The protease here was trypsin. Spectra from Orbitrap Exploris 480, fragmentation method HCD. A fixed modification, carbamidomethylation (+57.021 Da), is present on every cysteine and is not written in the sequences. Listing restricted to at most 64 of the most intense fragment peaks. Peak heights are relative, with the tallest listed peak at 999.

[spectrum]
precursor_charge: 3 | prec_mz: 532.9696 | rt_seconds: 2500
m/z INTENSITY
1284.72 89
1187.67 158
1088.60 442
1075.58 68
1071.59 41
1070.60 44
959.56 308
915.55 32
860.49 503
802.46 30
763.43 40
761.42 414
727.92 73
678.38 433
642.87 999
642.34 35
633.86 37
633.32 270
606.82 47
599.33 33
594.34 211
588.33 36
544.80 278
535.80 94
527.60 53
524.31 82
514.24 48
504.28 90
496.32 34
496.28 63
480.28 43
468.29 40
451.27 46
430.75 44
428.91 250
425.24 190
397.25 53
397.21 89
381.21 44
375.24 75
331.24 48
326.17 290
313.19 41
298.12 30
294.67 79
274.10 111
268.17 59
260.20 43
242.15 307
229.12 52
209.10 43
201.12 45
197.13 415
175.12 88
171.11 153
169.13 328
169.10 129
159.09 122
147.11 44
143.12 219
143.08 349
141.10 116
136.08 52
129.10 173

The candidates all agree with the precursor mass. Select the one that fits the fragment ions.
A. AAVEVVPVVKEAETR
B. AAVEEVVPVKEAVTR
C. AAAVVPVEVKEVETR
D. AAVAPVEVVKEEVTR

D.

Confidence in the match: near certain, 99%
Fragment assignments: 642.87 y11(2+), 860.49 y7, 1088.60 y9, 678.38 y12(2+), 197.13 int. PV, 761.42 y6, 143.08 b2, 169.13 int. PV-CO, 959.56 y8, 242.15 b3, 326.17 int. PVE, 544.80 y9(2+), 633.32 y5, 143.12 int. AV-CO, 594.34 y10(2+), 425.24 int. PVEV, 1187.67 y10, 171.11 int. AV, 169.10 int. AP, 141.10 int. AP-CO, 535.80 y9-H2O(2+), 504.28 y4, 1284.72 y11, 397.21 int. APVE, 175.12 y1, 524.31 int. PVEVV, 375.24 y3, 727.92 y13(2+), 268.17 int. VAP, 229.12 int. VE, 201.12 int. VT, 381.21 y6(2+), 430.75 y7(2+), 1070.60 y9-H2O, 480.28 y8(2+), 313.19 b4, 763.43 y14(2+), 633.86 y11-H2O(2+)